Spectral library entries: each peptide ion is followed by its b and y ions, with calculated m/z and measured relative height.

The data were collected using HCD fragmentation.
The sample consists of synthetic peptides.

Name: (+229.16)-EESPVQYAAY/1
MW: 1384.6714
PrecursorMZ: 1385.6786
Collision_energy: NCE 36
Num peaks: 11
182.081 2 y(1)
253.118 2 y(2)
359.213 50 b(1)
488.255 91 b(2)
575.287 100 b(3)
672.340 23 b(4)
771.409 58 b(5)
899.467 79 b(6)
1062.531 23 b(7)
1133.568 12 b(8)
1204.605 2 b(9)

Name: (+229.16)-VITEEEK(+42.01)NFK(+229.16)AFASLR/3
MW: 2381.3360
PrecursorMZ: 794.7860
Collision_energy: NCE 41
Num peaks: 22
175.119 58 y(1)
329.239 100 b(1)
375.235 7 y(3)
442.323 48 b(2)
446.272 17 y(4)
511.321 6 y(7) 2+
543.370 26 b(3)
593.341 15 y(5)
641.877 9 y(9) 2+
664.378 20 y(6)
672.413 28 b(4)
726.930 11 y(10) 2+
791.451 6 y(11) 2+
801.456 29 b(5)
859.990 11 b(10) 2+
895.509 8 b(11) 2+
930.498 27 b(6)
971.018 10 y(14) 2+
1027.560 10 y(15) 2+
1100.604 8 b(7)
1168.704 9 y(8)
1282.747 7 y(9)

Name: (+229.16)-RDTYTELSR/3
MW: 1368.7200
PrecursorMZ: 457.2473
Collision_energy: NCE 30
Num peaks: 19
175.119 57 y(1)
193.639 14 b(1) 2+
251.153 100 b(2) 2+
262.151 20 y(2)
301.677 21 b(3) 2+
303.166 7 y(5) 2+
375.235 48 y(3)
383.208 9 b(4) 2+
433.732 14 b(5) 2+
498.253 97 b(6) 2+
501.298 4 b(2)
504.278 54 y(4)
554.795 44 b(7) 2+
598.311 37 b(8) 2+
605.325 76 y(5)
768.389 23 y(6)
869.436 35 y(7)
984.463 3 y(8)
995.500 13 b(6)

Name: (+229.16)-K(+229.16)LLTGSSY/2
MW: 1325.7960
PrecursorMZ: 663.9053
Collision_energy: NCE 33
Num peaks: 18
182.081 19 y(1)
269.113 26 y(2)
356.145 4 y(3)
413.167 1 y(4)
457.826 71 b(4) 2+
486.336 48 b(5) 2+
514.214 6 y(5)
529.852 100 b(6) 2+
573.368 89 b(7) 2+
587.428 18 b(1)
627.298 2 y(6)
700.512 12 b(2)
740.383 1 y(7)
813.596 11 b(3)
914.644 5 b(4)
971.665 4 b(5)
1058.697 5 b(6)
1145.729 1 b(7)

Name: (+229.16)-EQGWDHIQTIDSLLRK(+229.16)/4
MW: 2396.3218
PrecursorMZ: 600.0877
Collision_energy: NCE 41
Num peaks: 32
178.130 2 y(2) 3+
266.692 1 y(2) 2+
323.234 1 y(3) 2+
359.213 13 b(1)
376.276 19 y(1)
379.776 1 y(4) 2+
423.292 61 y(5) 2+
480.806 6 y(6) 2+
487.271 14 b(2)
491.733 43 b(6) 2+
518.317 3 y(11) 3+
532.377 1 y(2)
537.348 8 y(7) 2+
544.293 23 b(3)
548.275 5 b(7) 2+
587.871 27 y(8) 2+
612.304 7 b(8) 2+
651.901 52 y(9) 2+
662.828 3 b(9) 2+
674.692 2 b(15) 3+
708.443 28 y(10) 2+
730.372 12 b(4)
776.972 3 y(11) 2+
834.486 2 y(12) 2+
845.399 100 b(5)
845.577 5 y(5)
927.525 2 y(13) 2+
960.604 3 y(6)
982.458 8 b(6)
1073.688 2 y(7)
1174.736 3 y(8)
1302.794 1 y(9)

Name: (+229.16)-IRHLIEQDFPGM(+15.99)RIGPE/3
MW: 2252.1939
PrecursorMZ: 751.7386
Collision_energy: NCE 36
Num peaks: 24
148.060 3 y(1)
245.113 15 y(2)
250.181 2 b(2) 2+
302.135 6 y(3)
318.711 3 b(3) 2+
343.254 3 b(1)
375.253 12 b(4) 2+
431.795 12 b(5) 2+
436.718 6 y(8) 2+
496.316 20 b(6) 2+
499.355 5 b(2)
560.345 14 b(7) 2+
571.320 3 y(5)
617.859 100 b(8) 2+
691.393 24 b(9) 2+
749.498 3 b(4)
768.430 5 b(11) 2+
775.377 3 y(7)
841.948 2 b(12) 2+
872.429 11 y(8)
991.625 3 b(6)
1019.498 5 y(9)
1234.711 6 b(8)
1381.779 2 b(9)

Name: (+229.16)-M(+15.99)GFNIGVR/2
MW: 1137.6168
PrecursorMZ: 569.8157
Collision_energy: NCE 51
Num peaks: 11
175.119 100 y(1)
274.187 7 y(2)
331.209 15 y(3)
377.206 2 b(1)
434.227 8 b(2)
444.293 11 y(4)
558.336 5 y(5)
581.295 4 b(3)
695.338 7 b(4)
705.404 6 y(6)
762.426 35 y(7)

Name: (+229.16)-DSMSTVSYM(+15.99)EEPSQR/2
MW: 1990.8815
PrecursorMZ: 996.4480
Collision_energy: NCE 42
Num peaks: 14
175.119 41 y(1)
303.178 11 y(2)
345.197 55 b(1)
390.210 3 y(3)
432.229 44 b(2)
487.262 100 y(4)
563.270 28 b(3)
616.305 18 y(5)
650.302 30 b(4)
745.348 7 y(6)
751.349 40 b(5)
850.418 23 b(6)
937.450 20 b(7)
1100.513 4 b(8)